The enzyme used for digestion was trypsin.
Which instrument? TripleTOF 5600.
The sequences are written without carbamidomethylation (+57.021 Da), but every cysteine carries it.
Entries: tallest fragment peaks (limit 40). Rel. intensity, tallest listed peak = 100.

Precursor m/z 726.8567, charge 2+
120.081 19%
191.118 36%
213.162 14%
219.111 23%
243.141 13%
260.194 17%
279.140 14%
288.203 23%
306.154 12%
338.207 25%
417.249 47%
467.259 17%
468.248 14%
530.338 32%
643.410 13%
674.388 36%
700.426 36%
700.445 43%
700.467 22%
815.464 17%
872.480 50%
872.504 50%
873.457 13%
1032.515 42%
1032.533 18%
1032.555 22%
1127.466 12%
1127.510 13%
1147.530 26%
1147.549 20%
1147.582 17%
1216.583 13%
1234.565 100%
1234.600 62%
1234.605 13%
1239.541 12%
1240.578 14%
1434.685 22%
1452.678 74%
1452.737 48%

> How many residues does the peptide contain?
13 residues long.

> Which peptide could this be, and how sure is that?
AFSDCGDGLIELR [0.90]

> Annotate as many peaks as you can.
288.203 is y2, 417.249 is y3, 530.338 is y4, 643.410 is y5, 700.426 is y6, 815.464 is y7, 872.480 is y8, 1032.515 is y9, 1147.549 is y10, 1234.565 is y11, 219.111 is b2, 1216.583 is y11-H2O, 191.118 is a2, 1452.678 is precursor, 120.081 is imm F

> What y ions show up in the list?
y2, y3, y4, y5, y6, y7, y8, y9, y10 and y11.

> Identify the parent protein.
Eukaryotic translation initiation factor 2 subunit 1 (A0AAF5DJK0), residues 230 to 242 (shared; other genes: 1).